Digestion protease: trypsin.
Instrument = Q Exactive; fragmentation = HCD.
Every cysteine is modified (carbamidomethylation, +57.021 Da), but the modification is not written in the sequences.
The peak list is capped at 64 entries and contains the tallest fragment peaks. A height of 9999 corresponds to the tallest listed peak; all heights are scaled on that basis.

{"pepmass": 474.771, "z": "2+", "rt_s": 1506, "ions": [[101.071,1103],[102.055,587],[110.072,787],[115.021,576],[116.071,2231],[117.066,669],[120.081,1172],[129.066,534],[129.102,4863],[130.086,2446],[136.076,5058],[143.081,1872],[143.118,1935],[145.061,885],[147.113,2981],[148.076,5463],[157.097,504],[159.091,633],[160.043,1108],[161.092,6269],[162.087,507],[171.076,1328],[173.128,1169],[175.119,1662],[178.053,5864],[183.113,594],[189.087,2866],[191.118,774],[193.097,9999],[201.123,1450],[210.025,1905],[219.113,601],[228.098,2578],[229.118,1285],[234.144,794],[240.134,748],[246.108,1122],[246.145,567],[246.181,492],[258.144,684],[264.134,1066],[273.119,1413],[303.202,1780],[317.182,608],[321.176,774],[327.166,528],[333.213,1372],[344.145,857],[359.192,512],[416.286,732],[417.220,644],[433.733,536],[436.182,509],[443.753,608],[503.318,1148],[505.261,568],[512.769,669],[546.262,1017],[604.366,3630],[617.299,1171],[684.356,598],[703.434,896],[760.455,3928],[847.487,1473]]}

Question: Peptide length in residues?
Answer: Number of residues: 10.

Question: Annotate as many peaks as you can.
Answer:
mz,ion
129.10,y1-H2O
130.09,y1-NH3
147.11,y1
161.09,a2
171.08,b2-H2O
189.09,b2
228.10,b3-H2O
240.13,internal-GVT-H2O
246.11,b3
246.18,y2
258.14,internal-GVT
303.20,y3
327.17,b4-H2O
359.19,internal-TSLG
416.29,y4
503.32,y5
604.37,y6
703.43,y7
760.46,y8
847.49,y9

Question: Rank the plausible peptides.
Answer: TSGVTSLGVK
Confidence: 0.99
Not ruled out: -

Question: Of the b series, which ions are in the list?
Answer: b2 and b3.

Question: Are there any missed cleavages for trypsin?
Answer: None present.

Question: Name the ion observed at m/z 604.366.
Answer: The signal at m/z 604.366 is annotated y6: the last 6 residues (TSLGVK), charge 1+.